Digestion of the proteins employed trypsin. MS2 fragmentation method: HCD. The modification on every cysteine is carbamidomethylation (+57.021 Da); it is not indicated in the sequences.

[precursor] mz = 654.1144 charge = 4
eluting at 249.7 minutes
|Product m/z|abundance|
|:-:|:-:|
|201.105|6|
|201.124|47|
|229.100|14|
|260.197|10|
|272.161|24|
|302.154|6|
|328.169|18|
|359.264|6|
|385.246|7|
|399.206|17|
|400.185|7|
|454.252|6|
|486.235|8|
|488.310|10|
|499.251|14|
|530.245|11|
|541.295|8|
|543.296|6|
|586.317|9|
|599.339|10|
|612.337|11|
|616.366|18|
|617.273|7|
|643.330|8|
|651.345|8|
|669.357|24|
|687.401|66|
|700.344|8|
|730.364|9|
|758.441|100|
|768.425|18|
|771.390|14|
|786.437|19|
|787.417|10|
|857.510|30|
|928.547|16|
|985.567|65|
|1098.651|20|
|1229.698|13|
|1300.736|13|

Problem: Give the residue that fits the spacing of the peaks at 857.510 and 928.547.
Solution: Here the gap is 71.037, a match for alanine (A) with its residue mass of 71.037.

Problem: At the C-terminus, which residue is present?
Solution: Lysine, i.e. K.

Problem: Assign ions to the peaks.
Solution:
- y2, 260.20
- y3, 359.26
- y4, 488.31
- y5, 616.37
- y6, 687.40
- y7, 758.44
- y8, 857.51
- y9, 928.55
- y10, 985.57
- y11, 1098.65
- y12, 1229.70
- y13, 1300.74
- b2, 201.12
- b3, 272.16
- b4, 385.25
- b9, 786.44
- y5-NH3, 599.34
- b6-H2O, 541.30
- b7-H2O, 612.34
- b8-H2O, 669.36
- b9-H2O, 768.43
- internal PM-CO, 201.11
- internal PM, 229.10
- internal MVA, 302.15
- internal PMV, 328.17
- internal PMVA, 399.21
- internal AAQE, 400.19
- internal PMVAM, 530.25
- internal PMVAML, 643.33

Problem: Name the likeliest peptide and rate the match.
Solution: TVALSSAGVLSPMVAMLGAVAAQEVLK, probability 99%

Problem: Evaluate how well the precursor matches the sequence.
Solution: The computed m/z is 654.1143; the error is therefore +0.1 ppm.

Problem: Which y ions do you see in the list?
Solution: y2, y3, y4, y5, y6, y7, y8, y9, y10, y11, y12 and y13.

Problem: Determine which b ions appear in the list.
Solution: b2, b3, b4 and b9.